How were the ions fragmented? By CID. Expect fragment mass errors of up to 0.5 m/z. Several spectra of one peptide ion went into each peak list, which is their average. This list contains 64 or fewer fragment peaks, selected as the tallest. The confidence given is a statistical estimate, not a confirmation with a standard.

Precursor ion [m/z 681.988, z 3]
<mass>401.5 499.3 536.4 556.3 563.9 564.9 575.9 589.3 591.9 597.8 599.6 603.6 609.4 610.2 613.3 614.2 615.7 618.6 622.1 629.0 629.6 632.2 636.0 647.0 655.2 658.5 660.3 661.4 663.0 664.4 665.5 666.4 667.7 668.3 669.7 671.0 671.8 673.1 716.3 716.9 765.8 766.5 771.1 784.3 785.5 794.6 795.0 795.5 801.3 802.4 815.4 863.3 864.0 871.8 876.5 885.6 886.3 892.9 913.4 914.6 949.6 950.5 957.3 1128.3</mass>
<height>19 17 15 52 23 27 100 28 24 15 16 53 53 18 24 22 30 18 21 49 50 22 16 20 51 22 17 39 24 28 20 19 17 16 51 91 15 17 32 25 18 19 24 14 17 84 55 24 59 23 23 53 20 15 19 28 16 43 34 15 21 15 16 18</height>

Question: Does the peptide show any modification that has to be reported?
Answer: No modifications to list.

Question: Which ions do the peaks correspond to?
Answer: 499.3 is y4 | 556.3 is y5 | 801.3 is y7 | 957.3 is y9 | 536.4 is y11(2+) | 564.9 is y12(2+) | 716.3 is y15(2+) | 765.8 is y16(2+) | 794.6 is y17(2+) | 863.3 is y18(2+) | 575.9 is y18(3+) | 913.4 is y19(2+) | 609.4 is y19(3+) | 613.3 is b6 | 815.4 is b8 | 885.6 is b19(2+) | 949.6 is b20(2+) | 784.3 is y7-17 | 802.4 is y7 iso1

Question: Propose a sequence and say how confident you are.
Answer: {"AFTHGVAMTGGGGVNMGSHQK": 0.99}

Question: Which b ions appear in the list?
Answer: b6, b8, b19 and b20.